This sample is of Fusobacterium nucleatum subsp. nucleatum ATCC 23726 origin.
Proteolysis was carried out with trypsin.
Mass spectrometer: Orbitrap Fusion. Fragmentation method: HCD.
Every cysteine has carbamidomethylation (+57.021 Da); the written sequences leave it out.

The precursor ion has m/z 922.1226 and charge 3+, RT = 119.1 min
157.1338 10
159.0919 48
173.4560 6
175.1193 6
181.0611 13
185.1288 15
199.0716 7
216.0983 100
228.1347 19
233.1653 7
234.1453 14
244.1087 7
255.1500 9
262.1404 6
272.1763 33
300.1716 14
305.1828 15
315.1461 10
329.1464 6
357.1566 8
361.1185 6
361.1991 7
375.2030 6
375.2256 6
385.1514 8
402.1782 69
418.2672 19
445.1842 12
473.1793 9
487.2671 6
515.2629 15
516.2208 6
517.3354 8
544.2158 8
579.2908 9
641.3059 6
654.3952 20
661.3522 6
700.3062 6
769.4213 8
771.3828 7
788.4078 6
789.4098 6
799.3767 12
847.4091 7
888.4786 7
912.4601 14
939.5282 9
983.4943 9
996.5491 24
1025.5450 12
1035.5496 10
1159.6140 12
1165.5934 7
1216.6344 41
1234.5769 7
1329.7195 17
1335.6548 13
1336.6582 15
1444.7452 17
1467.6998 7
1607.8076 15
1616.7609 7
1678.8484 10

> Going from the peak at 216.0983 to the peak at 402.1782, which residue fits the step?
The gap comes to 186.0799. The residue that fits is tryptophan (W), residue mass 186.0793.

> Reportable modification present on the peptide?
No modifications to list.

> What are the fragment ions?
157.1338: internal-LA-CO; 159.0919: immonium W; 185.1288: internal-LA; 199.0716: b2-NH3; 216.0983: b2; 228.1347: internal-GGL; 234.1453: y2; 244.1087: internal-GW; 272.1763: internal-WI-CO; 300.1716: internal-WI; 305.1828: y3; 315.1461: internal-QW; 329.1464: internal-VGGD; 385.1514: b3-NH3; 402.1782: b3; 418.2672: y4; 487.2671: a4; 515.2629: b4; 517.3354: y5; 654.3952: y6; 769.4213: y7; 939.5282: y9; 996.5491: y10; 1159.6140: y11; 1216.6344: y12; 1329.7195: y13; 1444.7452: y14; 1607.8076: y15; 1678.8484: y16

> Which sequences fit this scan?
SQWIVGGDGWAYDIGYGGLDHVLASK
Certainty: very strong

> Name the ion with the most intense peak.
The annotation at m/z 216.0983 is b2, which stands for the first 2 residues (SQ), charge 1+.